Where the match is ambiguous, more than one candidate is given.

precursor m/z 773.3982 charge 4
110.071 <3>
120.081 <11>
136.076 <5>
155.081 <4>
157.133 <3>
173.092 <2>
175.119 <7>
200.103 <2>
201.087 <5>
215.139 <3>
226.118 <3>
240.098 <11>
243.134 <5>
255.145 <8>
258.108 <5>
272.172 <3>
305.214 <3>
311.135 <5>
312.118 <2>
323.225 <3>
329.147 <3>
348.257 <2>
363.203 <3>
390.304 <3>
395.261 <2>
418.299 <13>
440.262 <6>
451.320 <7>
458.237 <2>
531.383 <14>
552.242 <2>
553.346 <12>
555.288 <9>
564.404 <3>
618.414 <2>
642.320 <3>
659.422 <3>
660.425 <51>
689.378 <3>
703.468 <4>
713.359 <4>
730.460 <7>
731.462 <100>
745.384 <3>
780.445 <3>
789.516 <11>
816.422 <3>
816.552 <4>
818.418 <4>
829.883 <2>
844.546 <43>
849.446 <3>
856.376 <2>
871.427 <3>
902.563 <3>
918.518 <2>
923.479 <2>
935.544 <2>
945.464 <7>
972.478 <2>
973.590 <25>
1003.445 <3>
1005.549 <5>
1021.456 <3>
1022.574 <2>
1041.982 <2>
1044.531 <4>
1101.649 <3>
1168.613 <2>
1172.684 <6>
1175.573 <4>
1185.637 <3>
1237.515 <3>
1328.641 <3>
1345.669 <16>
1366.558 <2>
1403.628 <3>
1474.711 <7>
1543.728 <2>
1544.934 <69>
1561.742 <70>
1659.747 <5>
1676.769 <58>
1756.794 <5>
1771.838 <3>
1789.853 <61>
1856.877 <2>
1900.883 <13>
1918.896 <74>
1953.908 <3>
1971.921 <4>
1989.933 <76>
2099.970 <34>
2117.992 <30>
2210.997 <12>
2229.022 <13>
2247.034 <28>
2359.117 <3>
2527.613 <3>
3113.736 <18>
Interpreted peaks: 175.12 = y1+ | 272.17 = y2+ | 440.26 = y4+ | 553.35 = y5+ | 935.54 = y8+ | 1022.57 = y9+ | 1185.64 = y10+ | 1345.67 = y11+ | 1474.71 = y12+ | 1561.74 = y13+ | 1676.77 = y14+ | 1789.85 = y15+ | 1918.90 = y16+ | 1989.93 = y17+ | 2117.99 = y18+ | 2247.03 = y19+ | 418.30 = b1+ | 531.38 = b2+ | 660.43 = b3+ | 731.46 = b4+ | 844.55 = b5+ | 973.59 = b6+ | 1101.65 = b7+ | 1172.68 = b8+ | 255.15 = y2-NH3+ | 918.52 = y8-NH3+ | 1005.55 = y9-NH3+ | 1168.61 = y10-NH3+ | 1328.64 = y11-NH3+ | 1543.73 = y13-H2O+ | 1659.75 = y14-NH3+ | 829.88 = y14-H2O++ | 1771.84 = y15-H2O+ | 1900.88 = y16-H2O+ | 1971.92 = y17-H2O+ | 2099.97 = y18-H2O+ | 2229.02 = y19-H2O+ | 390.30 = a1+ | 703.47 = a4+ | 816.55 = a5+ | 173.09 = internal EA-CO | 200.10 = internal QA | 201.09 = internal EA | 215.14 = internal IE-CO | 240.10 = internal EQ-H2O | 243.13 = internal IE | 258.11 = internal EQ | 311.14 = internal EQA-H2O | 329.15 = internal EQA | 136.08 = imm Y | 305.21 = whole tag
Hits:
  [TMTpro]-LIEAIEQAELDSEC[Carbamidomethyl]YSRPELPAPR (prob. 0.99)
Formula: C128[13C]7H217N33[15N]2O45S | Precursor error: -0.9 ppm | Protein match: Phosphatidylinositol 3-kinase regulatory subunit beta (Pik3r2, A6KA00) | Observed mass: 3089.564 Da | Residues whose order the peaks leave open: R17-E19, P21-A22

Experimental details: Biological source: Rattus norvegicus. Recorded for this sample: material: hippocampus; time: young adult (8 weeks old at start); tmt mix: ethanol gavage and water gavage rats; fraction: 17. The proteins had been digested by trypsin. The data come from Q Exactive HF.